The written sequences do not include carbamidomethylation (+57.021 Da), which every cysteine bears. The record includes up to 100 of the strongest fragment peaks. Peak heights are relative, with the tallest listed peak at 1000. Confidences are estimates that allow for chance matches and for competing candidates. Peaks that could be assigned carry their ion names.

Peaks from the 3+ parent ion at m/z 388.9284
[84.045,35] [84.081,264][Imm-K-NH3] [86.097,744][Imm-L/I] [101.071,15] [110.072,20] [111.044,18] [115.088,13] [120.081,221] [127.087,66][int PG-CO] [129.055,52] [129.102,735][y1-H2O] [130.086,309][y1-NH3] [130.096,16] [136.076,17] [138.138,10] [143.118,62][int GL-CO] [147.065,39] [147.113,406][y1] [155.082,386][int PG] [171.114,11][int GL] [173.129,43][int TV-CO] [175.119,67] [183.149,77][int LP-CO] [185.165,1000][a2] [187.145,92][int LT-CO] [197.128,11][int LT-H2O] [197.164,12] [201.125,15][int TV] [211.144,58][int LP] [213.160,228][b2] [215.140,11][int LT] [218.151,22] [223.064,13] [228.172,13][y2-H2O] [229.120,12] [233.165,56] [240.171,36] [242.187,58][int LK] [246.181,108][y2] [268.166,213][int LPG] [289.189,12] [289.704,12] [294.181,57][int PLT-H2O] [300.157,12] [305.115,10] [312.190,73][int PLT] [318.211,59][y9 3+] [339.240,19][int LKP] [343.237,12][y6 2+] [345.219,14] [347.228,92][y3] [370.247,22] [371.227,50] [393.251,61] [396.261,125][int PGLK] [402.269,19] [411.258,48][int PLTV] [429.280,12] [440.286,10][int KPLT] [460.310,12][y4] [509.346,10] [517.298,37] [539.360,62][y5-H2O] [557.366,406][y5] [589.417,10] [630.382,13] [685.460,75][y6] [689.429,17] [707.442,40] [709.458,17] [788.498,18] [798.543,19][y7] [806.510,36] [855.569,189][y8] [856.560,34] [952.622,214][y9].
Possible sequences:
#1 VLPGLKPLTVK (0.99)
Modifications: none
Elemental formula: C56H101N13O13
Precursor mass error: -0.7 ppm
Protein: NmrA-like domain-containing protein (BJF96_g10301, A0AA44W7I1)
Protein positions: 285-295
Organism: Verticillium dahliae
Order not fixed by the main ion series: V1-L2

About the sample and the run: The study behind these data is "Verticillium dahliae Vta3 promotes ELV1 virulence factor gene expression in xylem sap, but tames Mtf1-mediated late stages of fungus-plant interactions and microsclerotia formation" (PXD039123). The biological source of the sample is Verticillium dahliae JR2. Recorded for this sample: strain: JR2; material: mycelium; medium: potato dextrose medium; time: 5 days growth; extract: GFP-Trap pull-down eluate. The proteins were cleaved with trypsin. Spectrometer: Q Exactive HF. Note that fragments of known charge are reported as if singly charged.